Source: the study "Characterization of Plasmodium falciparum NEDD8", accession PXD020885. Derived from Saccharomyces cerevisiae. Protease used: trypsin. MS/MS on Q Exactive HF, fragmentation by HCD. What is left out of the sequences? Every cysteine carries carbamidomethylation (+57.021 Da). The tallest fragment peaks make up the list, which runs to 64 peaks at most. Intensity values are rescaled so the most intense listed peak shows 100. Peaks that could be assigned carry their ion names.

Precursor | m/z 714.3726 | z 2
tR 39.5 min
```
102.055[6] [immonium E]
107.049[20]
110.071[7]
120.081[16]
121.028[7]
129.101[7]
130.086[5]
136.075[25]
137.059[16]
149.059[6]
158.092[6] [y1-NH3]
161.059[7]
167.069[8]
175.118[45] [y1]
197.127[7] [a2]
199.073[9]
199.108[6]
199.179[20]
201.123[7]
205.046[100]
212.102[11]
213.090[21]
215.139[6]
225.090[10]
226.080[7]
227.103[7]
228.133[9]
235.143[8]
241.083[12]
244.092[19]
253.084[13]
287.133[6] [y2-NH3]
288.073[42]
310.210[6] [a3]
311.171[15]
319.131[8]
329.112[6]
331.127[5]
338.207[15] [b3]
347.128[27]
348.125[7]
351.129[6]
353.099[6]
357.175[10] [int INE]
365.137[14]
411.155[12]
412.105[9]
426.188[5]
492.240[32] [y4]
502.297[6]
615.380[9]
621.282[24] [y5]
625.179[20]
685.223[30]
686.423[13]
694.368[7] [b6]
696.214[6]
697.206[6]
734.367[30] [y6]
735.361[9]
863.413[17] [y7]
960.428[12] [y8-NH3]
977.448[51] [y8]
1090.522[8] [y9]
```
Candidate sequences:
#1 (pyro)-QLLINELESTER (prob. 99%)
Mods: cyclisation to pyroglutamate on the N-terminus; Formula: C61H102N16O23; Error: +0.2 ppm; Bonds covered: 7 of 11; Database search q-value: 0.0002; Order taken from the database: Q1-L3, S9-E11